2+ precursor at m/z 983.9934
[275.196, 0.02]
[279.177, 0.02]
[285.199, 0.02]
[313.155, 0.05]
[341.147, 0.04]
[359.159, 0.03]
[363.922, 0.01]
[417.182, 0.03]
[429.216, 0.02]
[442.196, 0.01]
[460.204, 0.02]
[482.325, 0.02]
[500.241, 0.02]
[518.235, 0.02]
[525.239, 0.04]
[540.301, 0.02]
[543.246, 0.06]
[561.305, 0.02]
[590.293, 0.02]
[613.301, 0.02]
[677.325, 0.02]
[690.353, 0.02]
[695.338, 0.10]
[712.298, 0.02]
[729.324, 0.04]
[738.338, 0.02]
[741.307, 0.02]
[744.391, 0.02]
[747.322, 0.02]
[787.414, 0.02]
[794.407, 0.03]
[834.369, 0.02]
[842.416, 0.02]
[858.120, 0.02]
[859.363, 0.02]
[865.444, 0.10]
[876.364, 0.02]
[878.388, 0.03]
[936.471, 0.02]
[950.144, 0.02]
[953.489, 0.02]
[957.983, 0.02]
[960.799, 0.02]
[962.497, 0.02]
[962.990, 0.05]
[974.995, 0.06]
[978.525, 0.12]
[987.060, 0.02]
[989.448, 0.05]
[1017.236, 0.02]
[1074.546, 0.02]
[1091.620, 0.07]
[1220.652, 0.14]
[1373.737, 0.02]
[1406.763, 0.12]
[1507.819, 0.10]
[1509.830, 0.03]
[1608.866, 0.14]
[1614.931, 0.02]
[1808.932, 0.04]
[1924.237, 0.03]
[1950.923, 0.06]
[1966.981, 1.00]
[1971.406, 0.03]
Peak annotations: 341.147 is b3-H2O+, 359.159 is b3+, 429.216 is WEI internal, 442.196 is b4-H2O+, 460.204 is b4+, 543.246 is b5-H2O+, 590.293 is y5-H2O+, 677.325 is y6-H2O+, 695.338 is y6+, 729.324 is b6-H2O+, 747.322 is b6+, 794.407 is y7+, 865.444 is y8+, 876.364 is b7+, 974.995 is precursor-H2O++, 978.525 is y9+, 989.448 is b8+, 1091.620 is y10+, 1220.652 is y11+, 1406.763 is y12+, 1808.932 is y16+, 1966.981 is precursor+
Sequence: (+43.01)-DSITTWEILAVSMSDKK
Assignment confidence: good, 85%
Could also be: none in contention
PTMs: carbamylation on the N-terminus; Mass error: +0.3 ppm; Intensity explained: 64%; Backbone bonds with an ion: 10 of 16; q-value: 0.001; From protein: Complement C3 (C3, P01024); Measured neutral mass: 1965.972 Da; Stretches of unproven order: S2-I3, S12-K17

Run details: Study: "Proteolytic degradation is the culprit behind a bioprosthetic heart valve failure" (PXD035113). The biological source of the sample is Homo sapiens. Protease: trypsin. For these measurements the instrument was maXis.